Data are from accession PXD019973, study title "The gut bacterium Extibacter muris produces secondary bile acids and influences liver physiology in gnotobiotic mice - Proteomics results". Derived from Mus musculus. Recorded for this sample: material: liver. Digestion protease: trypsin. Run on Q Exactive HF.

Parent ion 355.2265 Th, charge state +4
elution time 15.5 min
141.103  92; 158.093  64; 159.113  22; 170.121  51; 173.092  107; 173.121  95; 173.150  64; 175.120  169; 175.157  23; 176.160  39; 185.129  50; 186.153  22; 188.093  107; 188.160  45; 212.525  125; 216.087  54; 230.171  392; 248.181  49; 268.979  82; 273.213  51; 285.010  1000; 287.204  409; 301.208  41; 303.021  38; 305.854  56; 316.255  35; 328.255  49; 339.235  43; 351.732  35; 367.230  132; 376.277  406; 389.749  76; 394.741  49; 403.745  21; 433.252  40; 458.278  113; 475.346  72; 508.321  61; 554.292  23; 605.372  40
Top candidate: [+229.1629]-HVRPSHVK[+229.1629] (confidence 95%)
Mods: a TMT 6/10/11-plex tag on the N-terminus and a TMT 6/10/11-plex tag on K8
Precursor mass error: +3.5 ppm
Share of listed intensity explained: 28%
Bond coverage: 4 of 7
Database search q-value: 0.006
Species: Mus musculus
Precursor neutral mass: 1416.877 Da
Stretches of unproven order: V2-S5
Identified fragments: cleaved tag at 230.171 | a1 at 339.235 | b1 at 367.230 | y1 at 376.277 | y5-H2O(2+) at 389.749 | b5-H2O(2+) at 394.741 | b5(2+) at 403.745 | y2 at 475.346 | b3-NH3 at 605.372